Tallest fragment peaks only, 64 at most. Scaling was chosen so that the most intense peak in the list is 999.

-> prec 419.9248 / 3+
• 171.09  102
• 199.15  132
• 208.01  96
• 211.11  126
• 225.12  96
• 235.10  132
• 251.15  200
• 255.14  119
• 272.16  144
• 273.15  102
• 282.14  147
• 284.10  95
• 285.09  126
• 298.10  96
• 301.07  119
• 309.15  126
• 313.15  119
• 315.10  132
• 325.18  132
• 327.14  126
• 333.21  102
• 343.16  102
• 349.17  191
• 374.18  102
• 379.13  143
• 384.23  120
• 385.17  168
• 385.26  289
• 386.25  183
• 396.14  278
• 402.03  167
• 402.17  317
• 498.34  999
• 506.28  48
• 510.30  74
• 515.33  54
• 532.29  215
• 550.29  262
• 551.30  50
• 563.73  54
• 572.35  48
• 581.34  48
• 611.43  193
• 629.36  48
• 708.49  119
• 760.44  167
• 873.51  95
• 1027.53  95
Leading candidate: LHPTTPLLLPR
Chance of being right: 95%
Runners-up: none found
Elemental formula: C59H100N16O14 | Mass error: -6.3 ppm | Share of listed intensity explained: 34% | Measured neutral mass: 1256.753 Da | Order not fixed by the main ion series: L1-H2, P3-T5, L9-R11
Annotated peaks: b2 at 251.15 | y3 at 385.26 | y4 at 498.34 | b5-18 at 532.29 | b5 at 550.29 | y5 at 611.43 | b7 at 760.44 | b8 at 873.51

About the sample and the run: The analysed material came from Arabidopsis thaliana. Protein digestion was performed with trypsin. Mass spectrometer used: TripleTOF 5600.